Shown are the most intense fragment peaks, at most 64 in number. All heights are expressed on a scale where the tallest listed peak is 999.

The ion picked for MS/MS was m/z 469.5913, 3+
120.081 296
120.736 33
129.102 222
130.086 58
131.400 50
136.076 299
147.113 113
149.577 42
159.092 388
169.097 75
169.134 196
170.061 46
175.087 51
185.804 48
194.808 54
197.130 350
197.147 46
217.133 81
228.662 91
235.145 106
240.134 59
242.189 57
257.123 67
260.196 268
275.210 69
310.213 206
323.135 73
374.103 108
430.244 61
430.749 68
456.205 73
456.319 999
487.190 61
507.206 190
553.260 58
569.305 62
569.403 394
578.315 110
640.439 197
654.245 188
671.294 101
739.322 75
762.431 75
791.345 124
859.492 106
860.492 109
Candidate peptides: {"VYEDM[Oxidation]LAIPVIK": "99%"}
Precursor error: -0.4 ppm; Residues whose order the peaks leave open: V1-D4, P9-V10
Annotation: 456.319 y4+ | 569.403 y5+ | 197.130 int PV | 136.076 immonium Y | 260.196 y2+ | 129.102 y1-H2O+ | 310.213 int IPV | 640.439 y6+ | 169.134 int PV-CO | 507.206 b4+ | 654.245 b5+ | 147.113 y1+ | 235.145 a2+ | 228.662 y4++ | 130.086 y1-NH3+

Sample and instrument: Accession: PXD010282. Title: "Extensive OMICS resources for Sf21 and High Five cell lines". The study's record names Spodoptera frugiperda and Trichoplusia ni. Experimental condition: strain: High Five; material: cells; extract: tryptic peptides, high pH reversed-phase prefractionated; method: MaxQuant Andromeda peak list, HCD FTMS. Digestion was done with trypsin. Charge deconvolution was applied to those fragments whose charge was readable.